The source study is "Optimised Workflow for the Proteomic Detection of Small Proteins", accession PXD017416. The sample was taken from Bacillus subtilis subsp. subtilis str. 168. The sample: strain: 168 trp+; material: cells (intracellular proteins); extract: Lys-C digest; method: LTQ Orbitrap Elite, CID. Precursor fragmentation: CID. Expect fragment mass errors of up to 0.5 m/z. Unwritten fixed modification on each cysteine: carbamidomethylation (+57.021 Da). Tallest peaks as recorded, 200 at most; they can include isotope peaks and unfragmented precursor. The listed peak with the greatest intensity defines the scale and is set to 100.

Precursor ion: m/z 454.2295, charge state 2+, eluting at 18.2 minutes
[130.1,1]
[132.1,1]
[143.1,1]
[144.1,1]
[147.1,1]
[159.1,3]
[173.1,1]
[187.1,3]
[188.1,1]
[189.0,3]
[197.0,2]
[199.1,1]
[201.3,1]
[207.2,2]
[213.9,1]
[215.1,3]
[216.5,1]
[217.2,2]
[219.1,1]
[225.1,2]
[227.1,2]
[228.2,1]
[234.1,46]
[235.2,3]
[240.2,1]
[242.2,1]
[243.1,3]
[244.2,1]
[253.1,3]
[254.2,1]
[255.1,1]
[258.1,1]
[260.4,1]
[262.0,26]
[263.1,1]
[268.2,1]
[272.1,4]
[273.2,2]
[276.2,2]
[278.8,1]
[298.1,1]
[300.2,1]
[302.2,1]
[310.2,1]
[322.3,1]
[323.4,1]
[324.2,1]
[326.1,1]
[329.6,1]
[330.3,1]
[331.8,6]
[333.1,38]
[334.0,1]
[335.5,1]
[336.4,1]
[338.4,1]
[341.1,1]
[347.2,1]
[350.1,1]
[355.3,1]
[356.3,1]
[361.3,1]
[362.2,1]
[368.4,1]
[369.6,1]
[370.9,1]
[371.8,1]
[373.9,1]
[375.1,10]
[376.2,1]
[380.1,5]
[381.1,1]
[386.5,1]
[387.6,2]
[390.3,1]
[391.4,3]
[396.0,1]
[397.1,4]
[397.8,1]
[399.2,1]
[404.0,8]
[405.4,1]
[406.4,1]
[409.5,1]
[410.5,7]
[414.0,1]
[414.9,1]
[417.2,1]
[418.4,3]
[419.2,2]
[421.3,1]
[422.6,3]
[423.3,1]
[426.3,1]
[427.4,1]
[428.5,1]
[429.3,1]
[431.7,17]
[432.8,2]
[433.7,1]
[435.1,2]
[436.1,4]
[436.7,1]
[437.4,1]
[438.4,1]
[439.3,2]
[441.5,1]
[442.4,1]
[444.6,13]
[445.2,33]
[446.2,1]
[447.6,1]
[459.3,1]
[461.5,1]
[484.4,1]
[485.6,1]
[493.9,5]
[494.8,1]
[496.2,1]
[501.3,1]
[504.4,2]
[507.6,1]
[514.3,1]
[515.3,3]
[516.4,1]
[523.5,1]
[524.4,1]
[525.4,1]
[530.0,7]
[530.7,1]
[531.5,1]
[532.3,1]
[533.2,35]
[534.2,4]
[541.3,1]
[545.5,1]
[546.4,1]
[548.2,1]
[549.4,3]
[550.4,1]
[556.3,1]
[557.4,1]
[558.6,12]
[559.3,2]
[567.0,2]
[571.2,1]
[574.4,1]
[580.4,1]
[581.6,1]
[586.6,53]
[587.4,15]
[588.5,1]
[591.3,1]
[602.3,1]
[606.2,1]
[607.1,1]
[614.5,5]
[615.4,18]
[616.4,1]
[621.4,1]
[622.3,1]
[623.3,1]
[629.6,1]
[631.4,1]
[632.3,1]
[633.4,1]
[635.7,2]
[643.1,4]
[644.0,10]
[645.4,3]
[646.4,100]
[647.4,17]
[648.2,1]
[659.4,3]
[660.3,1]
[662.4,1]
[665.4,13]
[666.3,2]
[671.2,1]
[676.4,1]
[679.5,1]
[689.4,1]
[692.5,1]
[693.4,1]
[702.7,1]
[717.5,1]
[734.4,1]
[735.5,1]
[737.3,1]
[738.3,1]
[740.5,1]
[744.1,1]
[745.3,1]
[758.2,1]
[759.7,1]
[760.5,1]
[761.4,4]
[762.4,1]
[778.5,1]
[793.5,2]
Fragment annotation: 234.1 a2, 262.0 y2 or b2, 333.1 y3 or b3, 445.2 p-H2O++, 646.4 y6, 647.4 y6 isotope, 761.4 b7, 762.4 b7 isotope
Proposed peptide: FNALEADK (prob. 40%)
Neutral mass: 906.444 Da